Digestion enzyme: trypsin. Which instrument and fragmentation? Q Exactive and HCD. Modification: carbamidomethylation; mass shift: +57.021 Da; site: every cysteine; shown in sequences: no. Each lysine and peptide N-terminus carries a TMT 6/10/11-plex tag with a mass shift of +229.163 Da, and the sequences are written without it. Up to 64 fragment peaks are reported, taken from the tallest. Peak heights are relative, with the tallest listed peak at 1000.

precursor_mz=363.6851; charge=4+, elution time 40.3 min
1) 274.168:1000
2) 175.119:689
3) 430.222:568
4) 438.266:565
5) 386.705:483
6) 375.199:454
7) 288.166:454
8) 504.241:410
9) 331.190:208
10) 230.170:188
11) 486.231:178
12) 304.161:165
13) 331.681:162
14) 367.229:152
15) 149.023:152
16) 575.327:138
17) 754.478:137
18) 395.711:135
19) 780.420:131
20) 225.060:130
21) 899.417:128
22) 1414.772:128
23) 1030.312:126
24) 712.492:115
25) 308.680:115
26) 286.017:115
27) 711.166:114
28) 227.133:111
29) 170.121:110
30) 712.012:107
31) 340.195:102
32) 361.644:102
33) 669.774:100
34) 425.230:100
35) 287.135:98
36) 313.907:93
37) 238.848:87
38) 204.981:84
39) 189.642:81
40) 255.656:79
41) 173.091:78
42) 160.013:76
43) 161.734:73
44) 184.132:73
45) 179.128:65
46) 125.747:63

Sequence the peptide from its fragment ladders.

A precursor at m/z 363.6851 with charge 4+ means a neutral mass of 1450.711 Da.

The y ladder begins at 19.018 (water plus a proton) and is read from the C-terminus:
y1 175.119: +156.101 = R
y2 304.161: +129.042 = E
y3 375.199: +71.038 = A
y4 504.241: +129.042 = E
MH+ - last y ion: 947.48 = a gap, not read here

Reading from the N-terminal end, the b series starts at a proton (1.007):
b1 367.229: +366.222 = H with the terminal +229.16
b2 438.266: +71.037 = A
b3 575.327: +137.061 = H

b 575.327 plus y 504.241 differs from the neutral mass plus two protons by 373.16 = a gap, not read here

That gives HAH<373.16>EAER; these steps do not settle the rest.

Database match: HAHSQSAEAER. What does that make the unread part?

373.16 = SQSA (calculated 373.160)
Total: 1450.712 Da calculated, 1450.711 Da from the precursor.

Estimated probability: 99%
Labelled peaks:
y1	175.119
y2	304.161
y3	375.199
y4	504.241
b1	367.229
b2	438.266
b3	575.327
b3^2	288.166
b4^2	331.681
b5^2	395.711
y2-NH3	287.135
y4-H2O	486.231
b5-H2O^2	386.705
b6-H2O^2	430.222
intact tag	230.170